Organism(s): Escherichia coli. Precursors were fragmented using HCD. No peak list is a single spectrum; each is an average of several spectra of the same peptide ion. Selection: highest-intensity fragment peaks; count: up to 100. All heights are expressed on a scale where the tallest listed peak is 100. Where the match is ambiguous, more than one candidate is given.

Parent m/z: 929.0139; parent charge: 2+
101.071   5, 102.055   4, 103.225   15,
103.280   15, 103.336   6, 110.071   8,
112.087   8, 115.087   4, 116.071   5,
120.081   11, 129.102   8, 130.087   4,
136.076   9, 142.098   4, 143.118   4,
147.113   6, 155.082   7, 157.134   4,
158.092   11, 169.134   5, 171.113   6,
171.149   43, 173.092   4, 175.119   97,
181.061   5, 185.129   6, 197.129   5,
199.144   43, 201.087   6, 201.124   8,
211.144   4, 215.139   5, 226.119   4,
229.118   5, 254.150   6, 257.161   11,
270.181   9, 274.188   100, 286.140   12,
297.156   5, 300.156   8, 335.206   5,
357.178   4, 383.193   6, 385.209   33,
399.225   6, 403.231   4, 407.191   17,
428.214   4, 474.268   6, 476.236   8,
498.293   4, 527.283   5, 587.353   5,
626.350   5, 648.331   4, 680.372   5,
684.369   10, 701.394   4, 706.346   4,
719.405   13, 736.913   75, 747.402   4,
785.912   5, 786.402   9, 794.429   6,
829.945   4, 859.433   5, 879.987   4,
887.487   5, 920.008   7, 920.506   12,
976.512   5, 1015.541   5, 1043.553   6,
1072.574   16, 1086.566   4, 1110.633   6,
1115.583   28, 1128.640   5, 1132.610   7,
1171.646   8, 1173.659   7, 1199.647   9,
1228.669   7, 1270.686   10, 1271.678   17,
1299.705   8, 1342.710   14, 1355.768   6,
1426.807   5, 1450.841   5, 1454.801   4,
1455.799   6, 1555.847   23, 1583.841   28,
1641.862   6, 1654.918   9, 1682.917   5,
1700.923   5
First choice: VVADIAGVPAQINIAEVR + a sodium ion in place of a proton (+21.982 Da) (site open) (prob. 99%)
Protein match: Small ribosomal subunit protein uS3 (rpsC, P0A7V3) | Species: Escherichia coli
Peak assignments: 101.071 imm. Q, 102.055 imm. E, 112.087 imm. R-17, 143.118 VA-28 internal, 157.134 IA-28 internal, 158.092 y1-17, 169.134 VP-28 internal, 171.113 VA internal, 171.149 a2, 173.092 AE-28 internal, 175.119 y1, 185.129 IA internal, 197.129 VP internal, 199.144 b2, 201.087 AE internal, 201.124 EV-28 internal, 229.118 EV internal, 254.150 GVP internal, 257.161 y2-17, 270.181 b3, 274.188 y2, 297.156 PAQ internal, 300.156 AEV internal, 403.231 y3, 407.191 b4, 428.214 NIAE internal, 474.268 y4, 587.353 y5, 648.331 b7, 684.369 y6-17, 701.394 y6, 719.405 a8, 747.402 b8, 785.912 y15-17^2, 794.429 y15^2, 829.945 y16^2, 920.008 parent-18^2, 920.506 parent-17^2, 1043.553 b11, 1110.633 y10, 1270.686 b13, 1426.807 a15, 1450.841 y14, 1454.801 b15, 1455.799 b15 13C, 1555.847 a16, 1583.841 b16, 1641.862 y16-17, 1654.918 a17, 1682.917 b17